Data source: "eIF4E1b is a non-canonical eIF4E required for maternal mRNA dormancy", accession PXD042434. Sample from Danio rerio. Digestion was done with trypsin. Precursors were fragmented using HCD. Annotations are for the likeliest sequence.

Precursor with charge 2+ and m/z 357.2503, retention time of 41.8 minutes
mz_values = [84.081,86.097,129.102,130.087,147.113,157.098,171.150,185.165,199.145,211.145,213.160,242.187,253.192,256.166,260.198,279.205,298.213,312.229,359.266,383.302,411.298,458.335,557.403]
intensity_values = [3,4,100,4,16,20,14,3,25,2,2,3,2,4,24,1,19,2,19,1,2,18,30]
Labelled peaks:
a2: 129.102
y5: 557.403
int VV: 199.145
y2: 260.198
b2: 157.098
y3: 359.266
int VVV: 298.213
y4: 458.335
y1: 147.113
int VV-CO: 171.150
y1-NH3: 130.087
L/I immonium: 86.097
b3: 256.166
y2-H2O: 242.187
K-NH3 immonium: 84.081
int VL-CO: 185.165
int VVL: 312.229
int VL: 213.160
int VVVL: 411.298
y5^2: 279.205
Interpretation: GVVVVLK, 99%
Mass error: +1.9 ppm
Intensity explained: 98%
Bonds covered: 5 of 6
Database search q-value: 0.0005
Organism: Danio rerio
Observed mass: 712.486 Da
Order not shown by the fragments: G1-V2